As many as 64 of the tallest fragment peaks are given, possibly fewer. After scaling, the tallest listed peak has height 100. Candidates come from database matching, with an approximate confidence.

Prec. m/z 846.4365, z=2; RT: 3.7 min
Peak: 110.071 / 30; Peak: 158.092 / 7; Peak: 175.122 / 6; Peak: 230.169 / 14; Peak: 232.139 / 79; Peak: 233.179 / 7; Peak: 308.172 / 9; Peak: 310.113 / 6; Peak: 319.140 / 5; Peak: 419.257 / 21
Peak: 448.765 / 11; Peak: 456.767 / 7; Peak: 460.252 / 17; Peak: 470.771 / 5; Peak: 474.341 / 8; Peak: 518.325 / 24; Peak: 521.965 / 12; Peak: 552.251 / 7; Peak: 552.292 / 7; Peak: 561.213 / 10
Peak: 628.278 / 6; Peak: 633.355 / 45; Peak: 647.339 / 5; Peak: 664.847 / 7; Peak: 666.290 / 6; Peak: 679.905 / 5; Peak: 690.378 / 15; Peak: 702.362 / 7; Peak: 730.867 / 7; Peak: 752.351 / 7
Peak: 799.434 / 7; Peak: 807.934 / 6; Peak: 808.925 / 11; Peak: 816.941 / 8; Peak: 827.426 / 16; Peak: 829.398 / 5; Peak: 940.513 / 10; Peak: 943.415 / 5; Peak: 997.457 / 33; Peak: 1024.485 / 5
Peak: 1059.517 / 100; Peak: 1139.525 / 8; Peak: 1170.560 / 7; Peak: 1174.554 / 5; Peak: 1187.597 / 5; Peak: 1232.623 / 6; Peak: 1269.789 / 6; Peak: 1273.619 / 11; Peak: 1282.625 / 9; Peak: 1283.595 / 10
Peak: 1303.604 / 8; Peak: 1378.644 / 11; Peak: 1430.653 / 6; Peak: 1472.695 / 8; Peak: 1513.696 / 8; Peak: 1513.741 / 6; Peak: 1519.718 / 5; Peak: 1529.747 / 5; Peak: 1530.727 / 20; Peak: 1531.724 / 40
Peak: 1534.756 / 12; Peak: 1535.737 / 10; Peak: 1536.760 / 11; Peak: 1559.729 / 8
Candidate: [+304.2071]-NVDGHLYELDGR (confidence 99%)
Modified residues: a TMTpro tag on the N-terminus
Share of listed intensity explained: 54%
Bonds covered: 10 of 11
Source protein: Ubiquitin carboxyl-terminal hydrolase isozyme L1 (UCHL1, P09936)
Organism: Homo sapiens
Measured neutral mass: 1690.858 Da
Order taken from the database: L9-D10
Matched peaks: 1059.517 y9; 232.139 y2; 633.355 b3; 110.071 imm H; 518.325 b2; 419.257 b1; 460.252 y4; 827.426 b5; 690.378 b4; 1273.619 y11; 940.513 b6; 308.172 internal GHL; 158.092 y1-NH3; 664.847 b9-NH3^2; 730.867 b10^2; 552.292 b7^2; 799.434 a5; 752.351 y6; 310.113 internal DGH; 1232.623 b8; 175.122 y1; 1174.554 y10; 470.771 b6^2

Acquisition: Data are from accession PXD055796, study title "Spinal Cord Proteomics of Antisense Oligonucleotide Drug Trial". The sample was prepared from Homo sapiens. Experimental condition: run type: fraction series; material: spinal cord tissue; extract: high-pH reversed-phase peptide fraction; fraction: 49. Protease for the digest: trypsin. The spectra come from Orbitrap Astral, and fragmentation was by HCD.